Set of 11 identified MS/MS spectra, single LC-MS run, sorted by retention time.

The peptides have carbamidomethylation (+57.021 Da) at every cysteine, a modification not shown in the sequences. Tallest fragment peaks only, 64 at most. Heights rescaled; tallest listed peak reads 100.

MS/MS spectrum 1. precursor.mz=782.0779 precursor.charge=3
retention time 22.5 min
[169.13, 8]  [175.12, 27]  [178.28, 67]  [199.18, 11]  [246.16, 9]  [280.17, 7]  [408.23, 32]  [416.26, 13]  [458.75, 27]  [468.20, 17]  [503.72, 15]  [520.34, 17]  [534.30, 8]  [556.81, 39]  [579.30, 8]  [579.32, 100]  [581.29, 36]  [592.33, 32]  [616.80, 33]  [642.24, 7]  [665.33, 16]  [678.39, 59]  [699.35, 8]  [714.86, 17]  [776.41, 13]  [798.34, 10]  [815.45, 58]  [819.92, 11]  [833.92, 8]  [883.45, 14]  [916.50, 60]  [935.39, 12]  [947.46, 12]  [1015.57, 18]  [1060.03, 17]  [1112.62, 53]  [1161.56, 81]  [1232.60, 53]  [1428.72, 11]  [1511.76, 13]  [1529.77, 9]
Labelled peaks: 175.12 [y1]; 246.16 [y2]; 416.26 [y4]; 579.32 [y5]; 678.39 [y6]; 815.45 [y7]; 408.23 [y7²⁺]; 916.50 [y8]; 458.75 [y8²⁺]; 1015.57 [y9]; 1112.62 [y10]; 556.81 [y10²⁺]; 592.33 [y11²⁺]; 520.34 [b4]; 1161.56 [b10]; 581.29 [b10²⁺]; 1232.60 [b11]; 616.80 [b11²⁺]; 665.33 [b12²⁺]; 1428.72 [b13]; 714.86 [b13²⁺]; 1529.77 [b14]; 833.92 [b15²⁺]; 883.45 [b16²⁺]; 1511.76 [b14-H2O]; 199.18 [a2]; 776.41 [p-NH3³⁺]; 534.30 [int(PVTHV)]; 642.24 [int(PGENED)]
Leading candidate: LIHRPGENEDAPVTHVYAVAR (99%)
Mods: none
Explained intensity: 82%
Cleavages seen: 11 of 20
Source protein: Protein RecT (recT, P33228)
Position in protein: 158-178
Measured neutral mass: 2343.212 Da
Order taken from the database: L1-R4, P5-D10, A18-V19

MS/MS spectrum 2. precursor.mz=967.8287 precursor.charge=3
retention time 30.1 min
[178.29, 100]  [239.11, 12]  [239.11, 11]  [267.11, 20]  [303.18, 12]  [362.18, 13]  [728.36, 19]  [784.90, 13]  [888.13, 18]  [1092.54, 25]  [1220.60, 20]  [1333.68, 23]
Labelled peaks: 303.18 [y2]; 1092.54 [y8]; 1220.60 [y9]; 1333.68 [y10]; 267.11 [b2]; 728.36 [b13²⁺]; 784.90 [b14²⁺]; 362.18 [b3-H2O]; 239.11 [a2]
Leading candidate: HELQGQIAAHNQQIIQYQQQIEQR (90%)
Mods: none
Explained intensity: 55%
Cleavages seen: 6 of 23
Source protein: Nuclease SbcCD subunit C (sbcC, P13458)
Position in protein: 619-642
Measured neutral mass: 2900.464 Da
Order taken from the database: H1-E2, L3-Q13, Y17-E22, Q23-R24

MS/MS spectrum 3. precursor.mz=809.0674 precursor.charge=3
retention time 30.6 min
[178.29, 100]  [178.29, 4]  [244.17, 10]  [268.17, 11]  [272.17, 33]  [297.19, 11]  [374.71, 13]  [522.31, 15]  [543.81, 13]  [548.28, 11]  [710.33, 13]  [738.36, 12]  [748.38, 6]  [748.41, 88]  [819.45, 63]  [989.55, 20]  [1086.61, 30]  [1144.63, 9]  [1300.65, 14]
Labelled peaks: 272.17 [y2]; 522.31 [y4]; 748.41 [y6]; 374.71 [y6²⁺]; 819.45 [y7]; 989.55 [y9]; 1086.61 [y10]; 543.81 [y10²⁺]; 738.36 [b7]; 268.17 [int(PGI)]
Leading candidate: VPHGAEFSVEDNGPGIAPEHIPR (90%)
Mods: none
Explained intensity: 63%
Cleavages seen: 7 of 22
Source protein: Phosphate regulon sensor protein PhoR (phoR, P08400)
Position in protein: 346-368
Measured neutral mass: 2424.180 Da
Order taken from the database: V1-F7, S8-G13, G15-I16, P18-E19, H20-I21, P22-R23

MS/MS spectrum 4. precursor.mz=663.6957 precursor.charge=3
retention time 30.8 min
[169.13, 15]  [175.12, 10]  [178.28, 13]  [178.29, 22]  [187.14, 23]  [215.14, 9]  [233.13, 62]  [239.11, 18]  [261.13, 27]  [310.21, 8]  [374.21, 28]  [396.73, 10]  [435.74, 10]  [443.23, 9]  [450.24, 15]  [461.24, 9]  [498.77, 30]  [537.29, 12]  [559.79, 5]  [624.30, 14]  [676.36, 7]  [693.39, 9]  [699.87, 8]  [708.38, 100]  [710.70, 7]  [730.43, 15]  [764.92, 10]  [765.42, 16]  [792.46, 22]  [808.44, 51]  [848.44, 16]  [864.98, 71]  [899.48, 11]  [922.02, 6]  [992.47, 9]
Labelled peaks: 175.12 [y1]; 693.39 [y6]; 792.46 [y7]; 396.73 [y7²⁺]; 559.79 [y10²⁺]; 708.38 [y13²⁺]; 764.92 [y14²⁺]; 808.44 [y15²⁺]; 864.98 [y16²⁺]; 261.13 [b2]; 374.21 [b3]; 461.24 [b4]; 676.36 [y6-NH3]; 699.87 [y13-NH3²⁺]; 310.21 [b3-CH4SO]; 443.23 [b4-H2O]; 899.48 [b17-NH3²⁺]; 233.13 [a2]; 624.30 [int(PVTNPD)]; 765.42 [y14²⁺ M+1]
Leading candidate: M(ox)ILSLPVTNPDVPHAGRR (90%)
Mods: oxidation on M1
Explained intensity: 69%
Cleavages seen: 8 of 17
Source protein: Hydrogenase-2 operon protein HybE (hybE, Q8XBW0)
Position in protein: 133-150
Measured neutral mass: 1988.065 Da
Order taken from the database: M1-I2, P6-T8, N9-D11, P13-R17

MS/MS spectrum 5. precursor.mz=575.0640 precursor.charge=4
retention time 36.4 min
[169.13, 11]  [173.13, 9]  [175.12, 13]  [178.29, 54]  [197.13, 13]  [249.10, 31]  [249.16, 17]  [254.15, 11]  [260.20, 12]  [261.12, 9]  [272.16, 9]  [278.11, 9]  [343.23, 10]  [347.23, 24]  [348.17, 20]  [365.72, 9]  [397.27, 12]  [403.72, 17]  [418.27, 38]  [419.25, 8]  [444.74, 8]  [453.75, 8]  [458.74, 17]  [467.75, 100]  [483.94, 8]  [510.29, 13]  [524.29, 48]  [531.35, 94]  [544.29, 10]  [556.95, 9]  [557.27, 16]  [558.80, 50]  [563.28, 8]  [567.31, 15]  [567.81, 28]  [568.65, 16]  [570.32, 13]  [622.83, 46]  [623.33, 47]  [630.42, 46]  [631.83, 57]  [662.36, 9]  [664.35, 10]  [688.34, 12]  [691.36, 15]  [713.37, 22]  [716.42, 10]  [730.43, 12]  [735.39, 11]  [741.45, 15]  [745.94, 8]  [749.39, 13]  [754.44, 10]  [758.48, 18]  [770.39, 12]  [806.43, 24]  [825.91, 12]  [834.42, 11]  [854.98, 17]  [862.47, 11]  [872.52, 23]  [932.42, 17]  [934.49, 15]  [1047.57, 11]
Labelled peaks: 260.20 [y2]; 347.23 [y3]; 418.27 [y4]; 531.35 [y5]; 630.42 [y6]; 758.48 [y7]; 872.52 [y8]; 664.35 [b6]; 735.39 [b7]; 806.43 [b8]; 403.72 [b8²⁺]; 934.49 [b9]; 467.75 [b9²⁺]; 1047.57 [b10]; 524.29 [b10²⁺]; 567.81 [b11²⁺]; 631.83 [b12²⁺]; 713.37 [b13²⁺]; 770.39 [b14²⁺]; 834.42 [b15²⁺]; 741.45 [y7-NH3]; 458.74 [b9-H2O²⁺]; 558.80 [b11-H2O²⁺]; 622.83 [b12-H2O²⁺]; 825.91 [b15-NH3²⁺]; 254.15 [int(LAS-H2O)]; 272.16 [int(LAS)]; 278.11 [int(YN)]; 623.33 [b12-H2O²⁺ M+1]
Leading candidate: EALRGHAAQLSQYNQVLASLK (99%)
Mods: none
Explained intensity: 64%
Cleavages seen: 14 of 20
Source protein: Chromosome partition protein MukB (mukB, Q8XDG0)
Position in protein: 1005-1025
Measured neutral mass: 2296.227 Da
Order taken from the database: E1-H6, L20-K21

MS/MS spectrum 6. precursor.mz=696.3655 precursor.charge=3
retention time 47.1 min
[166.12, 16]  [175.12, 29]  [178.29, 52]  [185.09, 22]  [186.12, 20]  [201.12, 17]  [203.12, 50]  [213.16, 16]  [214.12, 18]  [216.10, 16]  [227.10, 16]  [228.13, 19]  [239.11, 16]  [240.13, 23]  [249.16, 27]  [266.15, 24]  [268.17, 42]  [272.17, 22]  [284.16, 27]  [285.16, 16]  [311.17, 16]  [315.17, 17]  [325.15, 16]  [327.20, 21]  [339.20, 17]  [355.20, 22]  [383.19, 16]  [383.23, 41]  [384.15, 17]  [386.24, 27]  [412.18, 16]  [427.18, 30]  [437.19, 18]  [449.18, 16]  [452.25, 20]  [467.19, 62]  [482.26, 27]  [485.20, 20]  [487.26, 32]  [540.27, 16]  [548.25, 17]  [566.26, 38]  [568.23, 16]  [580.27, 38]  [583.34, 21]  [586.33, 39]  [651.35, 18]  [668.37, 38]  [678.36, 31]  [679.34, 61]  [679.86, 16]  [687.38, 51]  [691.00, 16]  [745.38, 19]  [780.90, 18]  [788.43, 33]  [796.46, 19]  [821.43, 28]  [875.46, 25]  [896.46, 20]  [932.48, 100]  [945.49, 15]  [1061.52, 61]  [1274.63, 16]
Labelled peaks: 175.12 [y1]; 272.17 [y2]; 487.26 [y4]; 586.33 [y5]; 687.38 [y6]; 788.43 [y7]; 875.46 [y8]; 932.48 [y9]; 1061.52 [y10]; 1274.63 [y12]; 285.16 [y5-NH3²⁺]; 203.12 [a2]; 266.15 [int(PSV-H2O)]; 284.16 [int(PSV)]; 315.17 [int(SIN)]; 327.20 [int(INV)]; 383.23 [int(PSVV)]; 583.34 [int(PSVVSI)]
Leading candidate: VMPSVVSINVEGSTTVNTPR (99%)
Mods: none
Explained intensity: 37%
Cleavages seen: 10 of 19
Source protein: Periplasmic serine endoprotease DegP (degP, P0C0V1)
Position in protein: 48-67
Measured neutral mass: 2086.075 Da
Order taken from the database: V1-I8, N9-V10, N17-T18

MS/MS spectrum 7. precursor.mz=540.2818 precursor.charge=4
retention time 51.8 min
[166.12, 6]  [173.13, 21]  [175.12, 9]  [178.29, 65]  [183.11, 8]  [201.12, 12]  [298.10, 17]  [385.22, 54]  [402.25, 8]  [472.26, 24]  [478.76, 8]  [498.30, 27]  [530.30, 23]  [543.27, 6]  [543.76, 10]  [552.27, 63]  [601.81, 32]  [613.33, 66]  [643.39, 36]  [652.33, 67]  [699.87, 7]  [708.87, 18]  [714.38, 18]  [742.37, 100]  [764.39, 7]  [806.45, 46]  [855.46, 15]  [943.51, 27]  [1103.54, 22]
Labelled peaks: 175.12 [y1]; 402.25 [y3]; 530.30 [y4]; 643.39 [y5]; 806.45 [y6]; 943.51 [y7]; 472.26 [y7²⁺]; 1103.54 [y8]; 552.27 [y8²⁺]; 601.81 [y9²⁺]; 652.33 [y10²⁺]; 708.87 [y11²⁺]; 385.22 [b3]; 498.30 [b4]; 613.33 [b5]; 742.37 [b6]; 855.46 [b7]; 478.76 [b8²⁺]; 543.76 [y8-NH3²⁺]; 699.87 [y11-H2O²⁺]; 764.39 [y12-H2O²⁺]; 714.38 [a6]; 173.13 [int(TV-CO)]; 183.11 [int(TV-H2O)]; 201.12 [int(TV)]; 298.10 [int(CH)]
Leading candidate: RLDIDELTVCHYLQNIR (99%)
Mods: only the fixed ones
Explained intensity: 91%
Cleavages seen: 13 of 16
Source protein: HTH-type transcriptional regulator GadW (gadW, P63202)
Position in protein: 50-66
Measured neutral mass: 2157.098 Da
Order taken from the database: R1-D3, N15-I16

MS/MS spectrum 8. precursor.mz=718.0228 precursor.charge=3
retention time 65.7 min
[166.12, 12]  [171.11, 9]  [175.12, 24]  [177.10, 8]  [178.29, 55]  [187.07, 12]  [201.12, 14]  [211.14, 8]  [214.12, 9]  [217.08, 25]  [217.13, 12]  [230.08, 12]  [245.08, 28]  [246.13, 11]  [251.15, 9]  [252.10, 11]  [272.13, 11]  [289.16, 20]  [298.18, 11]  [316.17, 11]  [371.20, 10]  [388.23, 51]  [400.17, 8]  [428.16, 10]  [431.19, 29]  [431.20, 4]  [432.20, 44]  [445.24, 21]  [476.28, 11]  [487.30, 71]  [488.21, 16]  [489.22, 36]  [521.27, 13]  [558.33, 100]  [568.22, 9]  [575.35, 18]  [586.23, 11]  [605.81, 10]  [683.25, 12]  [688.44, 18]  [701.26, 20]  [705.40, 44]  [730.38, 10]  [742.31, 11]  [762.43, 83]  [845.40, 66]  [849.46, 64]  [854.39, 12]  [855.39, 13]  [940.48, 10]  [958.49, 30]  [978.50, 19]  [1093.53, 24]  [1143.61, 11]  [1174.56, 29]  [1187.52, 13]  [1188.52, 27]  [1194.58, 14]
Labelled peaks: 175.12 [y1]; 289.16 [y2]; 388.23 [y3]; 487.30 [y4]; 705.40 [y6]; 762.43 [y7]; 849.46 [y8]; 978.50 [y9]; 1093.53 [y10]; 1194.58 [y11]; 298.18 [b3]; 445.24 [b4]; 558.33 [b5]; 730.38 [b7]; 845.40 [b8]; 958.49 [b9]; 1174.56 [b11]; 272.13 [y2-NH3]; 371.20 [y3-NH3]; 940.48 [b9-H2O]; 171.11 [a2]; 214.12 [int(VN)]; 217.08 [int(TD)]; 245.08 [int(DE)]
Leading candidate: TPVFLGDDLTDESGFAVVNR (99%)
Mods: none
Explained intensity: 60%
Cleavages seen: 15 of 19
Source protein: Trehalose-6-phosphate phosphatase (otsB, P31678)
Position in protein: 192-211
Measured neutral mass: 2151.047 Da
Order taken from the database: T1-V3, G6-D7, F15-A16

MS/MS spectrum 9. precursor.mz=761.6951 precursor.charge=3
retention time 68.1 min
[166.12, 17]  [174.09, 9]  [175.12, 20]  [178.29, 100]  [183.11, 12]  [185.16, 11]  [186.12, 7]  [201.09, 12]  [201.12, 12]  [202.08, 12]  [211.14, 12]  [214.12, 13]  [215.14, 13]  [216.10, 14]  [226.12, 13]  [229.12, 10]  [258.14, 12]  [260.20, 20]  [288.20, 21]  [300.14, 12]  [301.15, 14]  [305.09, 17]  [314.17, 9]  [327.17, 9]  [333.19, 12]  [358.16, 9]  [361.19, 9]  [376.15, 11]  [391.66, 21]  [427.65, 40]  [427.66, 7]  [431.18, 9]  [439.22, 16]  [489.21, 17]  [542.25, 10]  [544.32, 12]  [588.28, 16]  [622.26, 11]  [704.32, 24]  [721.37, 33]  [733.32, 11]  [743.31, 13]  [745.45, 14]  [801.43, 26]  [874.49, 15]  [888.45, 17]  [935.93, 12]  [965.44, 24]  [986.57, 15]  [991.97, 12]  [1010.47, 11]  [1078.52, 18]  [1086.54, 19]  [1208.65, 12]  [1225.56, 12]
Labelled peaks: 333.19 [y2]; 721.37 [y5]; 361.19 [y5²⁺]; 965.44 [y7]; 1078.52 [y8]; 1225.56 [y9]; 305.09 [b3]; 489.21 [b5]; 588.28 [b6]
Leading candidate: SGCLAVIEEVM(ox)LDEPQYWK (90%)
Mods: oxidation on M11
Explained intensity: 18%
Cleavages seen: 8 of 18
Source protein: D-tagatose-1,6-bisphosphate aldolase subunit GatZ (gatZ, Q8X7H4)
Position in protein: 309-327
Measured neutral mass: 2282.063 Da
Order taken from the database: S1-C3, L4-A5, I7-V10, D13-E14, P15-Y17, W18-K19

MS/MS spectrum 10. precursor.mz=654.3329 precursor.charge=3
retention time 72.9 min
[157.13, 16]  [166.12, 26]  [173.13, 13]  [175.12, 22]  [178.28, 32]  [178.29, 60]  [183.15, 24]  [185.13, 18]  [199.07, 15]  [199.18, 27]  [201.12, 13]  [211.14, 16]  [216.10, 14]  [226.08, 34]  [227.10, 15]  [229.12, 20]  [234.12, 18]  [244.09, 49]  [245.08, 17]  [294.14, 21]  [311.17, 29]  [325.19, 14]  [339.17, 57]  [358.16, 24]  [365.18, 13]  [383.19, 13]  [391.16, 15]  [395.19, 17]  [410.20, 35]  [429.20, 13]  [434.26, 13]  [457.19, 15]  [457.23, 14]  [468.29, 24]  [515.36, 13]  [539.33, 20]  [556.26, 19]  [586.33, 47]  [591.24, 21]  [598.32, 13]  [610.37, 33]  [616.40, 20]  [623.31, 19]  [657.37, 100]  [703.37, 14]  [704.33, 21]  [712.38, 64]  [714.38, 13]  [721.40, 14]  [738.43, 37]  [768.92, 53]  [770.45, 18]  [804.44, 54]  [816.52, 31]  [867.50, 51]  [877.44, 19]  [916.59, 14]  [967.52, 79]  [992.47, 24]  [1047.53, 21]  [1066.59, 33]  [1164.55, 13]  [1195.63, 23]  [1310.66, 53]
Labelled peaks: 175.12 [y1]; 586.33 [y5]; 657.37 [y6]; 770.45 [y7]; 867.50 [y8]; 434.26 [y8²⁺]; 591.24 [b5]; 704.33 [b6]
Leading candidate: SDIQM(ox)IFQDPLASLNPR (90%)
Mods: oxidation on M5
Explained intensity: 17%
Cleavages seen: 7 of 16
Source protein: Oligopeptide transport ATP-binding protein OppF (oppF, P77737)
Position in protein: 101-117
Measured neutral mass: 1959.977 Da
Order taken from the database: S1-M5, F7-D9, S13-P16

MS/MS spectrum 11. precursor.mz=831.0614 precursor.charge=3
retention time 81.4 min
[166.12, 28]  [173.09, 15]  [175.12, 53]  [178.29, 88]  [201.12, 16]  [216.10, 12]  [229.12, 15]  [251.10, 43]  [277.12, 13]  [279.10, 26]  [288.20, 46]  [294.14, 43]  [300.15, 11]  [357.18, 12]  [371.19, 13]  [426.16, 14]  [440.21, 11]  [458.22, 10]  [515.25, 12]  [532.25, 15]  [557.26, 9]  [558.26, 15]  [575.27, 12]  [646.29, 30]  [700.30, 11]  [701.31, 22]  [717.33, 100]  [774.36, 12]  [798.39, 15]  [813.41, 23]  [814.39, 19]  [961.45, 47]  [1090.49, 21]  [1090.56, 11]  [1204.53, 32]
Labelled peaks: 175.12 [y1]; 532.25 [y4]; 646.29 [y5]; 717.33 [y6]; 961.45 [y8]; 1090.49 [y9]; 1204.53 [y10]; 173.09 [b2]; 575.27 [b6]; 774.36 [b8]; 700.30 [y6-NH3]; 557.26 [b6-H2O]; 201.12 [int(DL-CO)]; 229.12 [int(DL)]; 300.15 [int(DLA)]; 357.18 [int(LNE)]; 371.19 [int(QIE)]; 458.22 [int(QIES)]
Leading candidate: ATSSDLAQIESALNEMIANNQDR (90%)
Mods: none
Explained intensity: 49%
Cleavages seen: 10 of 22
Source protein: Galactonate operon transcriptional repressor (dgoR, P31460)
Position in protein: 117-139
Measured neutral mass: 2490.162 Da
Order taken from the database: A1-T2, S3-L6, A7-Q8, I9-L13, M16-I17, N20-D22

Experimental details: The specimen is from Escherichia coli. Sample conditions: run type: fraction series; strain: K12; material: affinity pull-down eluate from cell lysate; genotype: SPA-tagged nusG; treatment: anti-FLAG pull-down, bait NusG; extract: sulfo-SDA crosslinked tryptic peptides, peptide size exclusion fraction; fraction: SEC fraction 08. Proteins were subjected to digestion with trypsin. The peptides were measured on Orbitrap Fusion Lumos.